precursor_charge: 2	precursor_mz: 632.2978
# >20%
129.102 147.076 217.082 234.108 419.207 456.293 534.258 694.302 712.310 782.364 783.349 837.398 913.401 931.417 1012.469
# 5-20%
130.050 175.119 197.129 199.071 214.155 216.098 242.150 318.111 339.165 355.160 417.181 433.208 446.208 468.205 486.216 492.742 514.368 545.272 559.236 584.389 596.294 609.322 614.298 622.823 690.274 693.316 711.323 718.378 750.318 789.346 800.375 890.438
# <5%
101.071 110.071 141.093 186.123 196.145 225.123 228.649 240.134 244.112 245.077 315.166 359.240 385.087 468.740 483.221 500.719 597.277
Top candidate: QLDEKDAMVSQ (99%)
PTMs: none | Calculated monoisotopic mass: 1262.5813 Da | Precursor mass error: -0.2 ppm | Matched intensity: 57% | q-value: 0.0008 | From protein: Myosin-4 (Myh4, Q5SX39) | Position in protein: 1294-1304 | Taxon: Mus musculus | Measured neutral mass: 1262.581 Da | Order not shown by the fragments: Q1-L2, D3-E4, K5-A7
Annotation: a1+ 101.071, y1-NH3+ 130.050, y1+ 147.076, a2+ 214.155, y2-H2O+ 216.098, y2-NH3+ 217.082, b2-NH3+ 225.123, y2+ 234.108, b2+ 242.150, int DE 245.077, y3-H2O+ 315.166, int DAM 318.111, b3-H2O+ 339.165, int DAMV 417.181, y4-H2O+ 446.208, b4-H2O+ 468.205, b4+ 486.216, b6-H2O+ 711.323, b6-NH3+ 712.310, b7-H2O+ 782.364, b7-NH3+ 783.349, b7+ 800.375, b8-H2O+ 913.401, b8+ 931.417, b9-H2O+ 1012.469

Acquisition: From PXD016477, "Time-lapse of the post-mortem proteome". Sampled organism(s): Mus musculus. Conditions of this sample: strain: CBB6F1; material: mandible (dentary); genotype: wild type; treatment: post-mortem at 21 °C; time: 24 h post-mortem. Digestion: trypsin. The instrument was Q Exactive.